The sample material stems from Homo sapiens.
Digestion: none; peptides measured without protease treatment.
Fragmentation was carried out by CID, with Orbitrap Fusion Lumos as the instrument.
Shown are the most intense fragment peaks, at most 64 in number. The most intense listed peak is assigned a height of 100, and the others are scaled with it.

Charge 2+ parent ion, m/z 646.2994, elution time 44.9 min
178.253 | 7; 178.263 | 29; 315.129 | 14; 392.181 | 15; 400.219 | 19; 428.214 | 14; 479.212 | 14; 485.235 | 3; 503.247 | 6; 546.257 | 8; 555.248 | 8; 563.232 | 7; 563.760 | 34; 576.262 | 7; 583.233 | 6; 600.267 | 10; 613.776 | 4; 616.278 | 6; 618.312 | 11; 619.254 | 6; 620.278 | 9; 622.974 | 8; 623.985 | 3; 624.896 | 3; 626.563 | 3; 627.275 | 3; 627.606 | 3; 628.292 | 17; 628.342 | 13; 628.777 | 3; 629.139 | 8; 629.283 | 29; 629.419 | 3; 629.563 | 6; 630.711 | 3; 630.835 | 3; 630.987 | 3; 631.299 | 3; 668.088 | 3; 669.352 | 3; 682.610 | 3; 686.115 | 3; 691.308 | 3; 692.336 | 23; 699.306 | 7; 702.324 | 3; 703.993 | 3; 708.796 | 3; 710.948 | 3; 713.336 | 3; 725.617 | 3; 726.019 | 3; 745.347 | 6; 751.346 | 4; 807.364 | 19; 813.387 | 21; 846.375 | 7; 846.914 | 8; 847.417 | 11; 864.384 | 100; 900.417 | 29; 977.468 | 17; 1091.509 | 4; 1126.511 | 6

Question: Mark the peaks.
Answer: 392.181 (y3); 479.212 (y4); 692.336 (y6); 807.364 (y7); 864.384 (y8); 977.468 (y9); 1091.509 (y10); 546.257 (y10^2); 315.129 (b3); 428.214 (b4); 485.235 (b5); 600.267 (b6); 813.387 (b8); 900.417 (b9); 1126.511 (b11); 563.760 (b11^2); 846.375 (y8-18); 583.233 (b6-17); 555.248 (b11-17^2); 400.219 (a4)

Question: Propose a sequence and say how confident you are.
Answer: AENIGDGRSPEF (almost certain)

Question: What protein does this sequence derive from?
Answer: Beta-catenin-like protein 1 (CTNNBL1, Q8WYA6), residues 537 to 548.

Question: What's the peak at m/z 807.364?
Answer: The ion y7 accounts for m/z 807.364: the last 7 residues (DGRSPEF), charge 1+.